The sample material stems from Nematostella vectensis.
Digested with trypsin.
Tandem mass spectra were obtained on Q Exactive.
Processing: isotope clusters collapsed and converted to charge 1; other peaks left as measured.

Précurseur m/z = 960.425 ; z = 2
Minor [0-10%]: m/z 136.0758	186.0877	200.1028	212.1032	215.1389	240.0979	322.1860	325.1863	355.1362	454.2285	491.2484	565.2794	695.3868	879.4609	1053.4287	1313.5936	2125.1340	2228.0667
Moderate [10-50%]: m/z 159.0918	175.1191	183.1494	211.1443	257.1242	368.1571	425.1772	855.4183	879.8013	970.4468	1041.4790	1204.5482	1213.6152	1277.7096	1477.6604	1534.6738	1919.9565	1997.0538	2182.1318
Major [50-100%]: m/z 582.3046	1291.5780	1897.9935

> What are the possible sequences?
EGAQGWSYADC(cam)LPYFR [99%]

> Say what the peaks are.
1291.5780: y10
582.3046: y4
1534.6738: y12
1204.5482: y9
1041.4790: y8
970.4468: y7
855.4183: y6
1477.6604: y11
425.1772: b5-H2O
183.1494: internal LP-CO
211.1443: internal LP
257.1242: internal GAQ
368.1571: b4-H2O
159.0918: imm(W)
175.1191: y1
695.3868: y5
136.0758: imm(Y)
200.1028: internal AQ
322.1860: y2
186.0877: internal QG
240.0979: b3-H2O
565.2794: y4-NH3

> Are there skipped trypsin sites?
No site was missed.

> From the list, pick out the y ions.
y1, y2, y4, y5, y6, y7, y8, y9, y10, y11 and y12.

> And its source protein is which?
Glucose-methanol-choline oxidoreductase N-terminal domain-containing protein (NEMVEDRAFT_v1g112320, A7SBK1), residues 118 to 133.